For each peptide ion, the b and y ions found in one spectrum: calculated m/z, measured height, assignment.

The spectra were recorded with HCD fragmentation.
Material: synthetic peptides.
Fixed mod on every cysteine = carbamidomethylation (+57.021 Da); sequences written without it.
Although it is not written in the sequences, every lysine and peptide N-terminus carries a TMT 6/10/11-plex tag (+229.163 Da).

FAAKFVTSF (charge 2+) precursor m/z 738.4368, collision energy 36
166.086 60 y1
253.118 70 y2
354.166 10 y3
377.239 420 b1
438.789 480 b4^2+
448.276 330 b2
512.323 999 b5^2+
519.313 280 b3
561.857 979 b6^2+
612.381 689 b7^2+
655.897 250 b8^2+
876.571 100 b4
957.561 150 y6
1023.639 110 b5
1028.598 170 y7
1099.635 310 y8
1122.708 30 b6

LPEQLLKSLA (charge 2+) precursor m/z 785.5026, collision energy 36
343.254 999 b1
440.307 20 b2
569.350 70 b3
614.379 40 y9^2+
640.921 150 b7^2+
647.429 170 y4
684.437 130 b8^2+
697.408 70 b4
740.979 80 b9^2+
760.513 120 y5
810.492 70 b5
873.597 60 y6
923.576 50 b6
1001.656 60 y7
1130.698 20 y8
1227.751 420 y9

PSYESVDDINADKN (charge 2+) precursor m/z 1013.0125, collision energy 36
133.061 34 y1
414.255 327 b2
490.319 999 y2
577.318 190 b3
605.346 207 y3
676.383 121 y4
706.361 500 b4
790.426 207 y5
793.393 310 b5
892.461 172 b6
903.510 293 y6
946.986 138 b13^2+
1007.488 379 b7
1018.537 207 y7
1122.515 586 b8
1133.564 121 y8
1235.599 138 b9
1319.664 69 y10
1349.642 69 b10
1535.706 86 b12

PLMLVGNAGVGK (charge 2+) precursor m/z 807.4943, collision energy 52
327.223 100 b1
376.276 120 y1
433.297 210 y2
440.307 999 b2
532.366 30 y3
571.348 579 b3
589.387 60 y4
660.424 30 y5
684.432 160 b4
783.500 40 b5
831.489 20 y7
840.521 20 b6

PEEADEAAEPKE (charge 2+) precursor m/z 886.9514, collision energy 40
505.318 70 y2
602.371 999 y3
656.345 170 b4
731.414 80 y4
771.372 150 b5
802.451 150 y5
873.488 50 y6
900.415 100 b6
971.452 170 b7
1002.531 40 y7
1042.489 70 b8
1117.557 50 y8
1171.532 70 b9

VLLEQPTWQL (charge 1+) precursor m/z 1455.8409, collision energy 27
329.239 60 b1
442.323 120 b2
446.240 20 y3
555.407 150 b3
644.340 200 y5
684.449 330 b4
772.399 60 y6
812.508 999 b5
909.561 30 b6
1010.608 170 b7
1127.609 30 y9
1196.688 170 b8
1324.746 220 b9

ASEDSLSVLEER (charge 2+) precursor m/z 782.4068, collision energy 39
175.119 959 y1
301.207 450 b1
304.162 999 y2
388.239 160 b2
433.204 80 y3
517.282 170 b3
546.288 100 y4
632.309 689 b4
645.357 60 y5
719.341 400 b5
732.389 120 y6
832.425 220 b6
845.473 60 y7
919.457 410 b7
932.505 549 y8
1018.525 170 b8
1047.532 100 y9
1131.609 90 b9
1176.574 40 y10
1260.652 70 b10
1263.606 120 y11
1389.695 80 b11

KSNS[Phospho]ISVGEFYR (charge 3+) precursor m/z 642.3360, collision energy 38
175.119 999 y1
294.218 190 b1^2+
337.734 280 b2^2+
338.182 120 y2
394.755 699 b3^2+
478.254 40 b4^2+
485.251 430 y3
587.428 40 b1
614.293 40 y4
656.357 40 b8^2+
671.315 340 y5
720.879 80 b9^2+
770.383 160 y6
788.503 60 b3
857.415 410 y7
970.499 220 y8

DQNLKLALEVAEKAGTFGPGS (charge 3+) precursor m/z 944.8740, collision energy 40
163.071 20 y2
260.124 659 y3
317.146 310 y4
345.197 470 b1
464.214 50 y5
473.256 170 b2
529.324 809 b5^2+
565.262 20 y6
585.866 649 b6^2+
587.299 330 b3
621.385 909 b7^2+
677.927 470 b8^2+
700.383 220 b4
742.448 999 b9^2+
791.982 270 b10^2+
827.501 170 b11^2+
892.022 140 b12^2+
1050.578 100 y9
1057.641 160 b5
1067.120 20 y17^2+
1070.651 100 b13^2+
1106.169 50 b14^2+
1134.680 70 b15^2+
1170.725 120 b6
1179.621 70 y10
1185.204 40 b16^2+
1241.762 90 b7
1244.712 60 y20^2+
1250.658 90 y11
1258.738 40 b17^2+
1287.249 40 b18^2+
1349.726 70 y12
1354.846 40 b8
1478.769 40 y13
1483.888 70 b9
1582.957 40 b10
1591.853 20 y14
1653.994 20 b11